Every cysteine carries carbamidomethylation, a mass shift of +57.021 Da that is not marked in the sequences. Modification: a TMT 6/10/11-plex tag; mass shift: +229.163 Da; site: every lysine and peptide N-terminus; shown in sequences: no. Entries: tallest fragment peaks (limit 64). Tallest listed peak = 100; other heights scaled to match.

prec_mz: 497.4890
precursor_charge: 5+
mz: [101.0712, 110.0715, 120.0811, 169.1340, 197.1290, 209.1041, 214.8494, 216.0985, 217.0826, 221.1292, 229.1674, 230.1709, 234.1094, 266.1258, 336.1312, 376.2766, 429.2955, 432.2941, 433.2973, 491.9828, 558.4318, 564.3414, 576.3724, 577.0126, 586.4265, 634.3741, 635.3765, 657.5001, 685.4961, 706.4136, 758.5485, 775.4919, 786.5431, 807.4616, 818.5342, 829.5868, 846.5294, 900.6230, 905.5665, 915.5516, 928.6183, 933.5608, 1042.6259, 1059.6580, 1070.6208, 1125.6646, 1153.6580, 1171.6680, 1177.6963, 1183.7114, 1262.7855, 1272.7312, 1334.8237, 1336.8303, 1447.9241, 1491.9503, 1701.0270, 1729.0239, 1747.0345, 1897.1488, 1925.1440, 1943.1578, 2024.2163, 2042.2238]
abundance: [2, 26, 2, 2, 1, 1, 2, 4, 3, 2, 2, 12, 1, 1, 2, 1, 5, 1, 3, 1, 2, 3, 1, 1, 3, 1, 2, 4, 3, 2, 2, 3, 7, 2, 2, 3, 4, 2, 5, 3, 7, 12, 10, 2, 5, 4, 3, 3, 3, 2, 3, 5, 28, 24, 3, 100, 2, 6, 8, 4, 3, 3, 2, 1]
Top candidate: KGMASHTFAKPVVAHQS (0.99)
PTMs: only the fixed ones | Molecular formula: C103[13C]12H186N27[15N]3O28S | Calculated monoisotopic mass: 2482.4087 Da | Precursor error: -0.0 ppm | Share of listed intensity explained: 35% | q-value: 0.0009 | Observed mass: 2482.409 Da | Residues the ladder does not order: K1-M3, F8-K10, P11-V12, A14-H15, Q16-S17
Peak identities:
Q immonium: 101.0712
H immonium: 110.0715
F immonium: 120.0811
y2-H2O: 216.0985
y2-NH3: 217.0826
intact tag: 230.1709
y2: 234.1094
int(FAK): 576.3724
b3: 775.4919
a4: 818.5342
b4: 846.5294
a5: 905.5665
b5-H2O: 915.5516
b5: 933.5608
a6: 1042.6259
b6: 1070.6208
b15²⁺: 1125.6646
b7-H2O: 1153.6580
b7: 1171.6680
b10-H2O: 1729.0239
b10: 1747.0345
b12-H2O: 1925.1440
b12: 1943.1578
b13-H2O: 2024.2163
b13: 2042.2238

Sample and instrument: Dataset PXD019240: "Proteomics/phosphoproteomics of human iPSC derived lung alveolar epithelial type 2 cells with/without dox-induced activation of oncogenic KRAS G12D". The sample was prepared from Homo sapiens. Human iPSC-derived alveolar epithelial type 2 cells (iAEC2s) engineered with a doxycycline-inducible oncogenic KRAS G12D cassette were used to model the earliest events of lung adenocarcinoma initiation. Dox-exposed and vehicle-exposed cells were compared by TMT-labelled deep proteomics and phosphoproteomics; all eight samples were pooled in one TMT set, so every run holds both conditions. The sample: strain: iPSC line with NKX2-1 GFP and SFTPC tdTomato reporters; material: iPSC-derived alveolar epithelial type 2 cells; genotype: doxycycline-inducible KRAS G12D in AAVS1; extract: whole proteome; tmt mix: doxycycline vs vehicle. Protein cleavage by trypsin. Mass spectrometer used: Q Exactive HF-X. Fragment m/z values are singly charged equivalents where a charge could be assigned, and as recorded otherwise.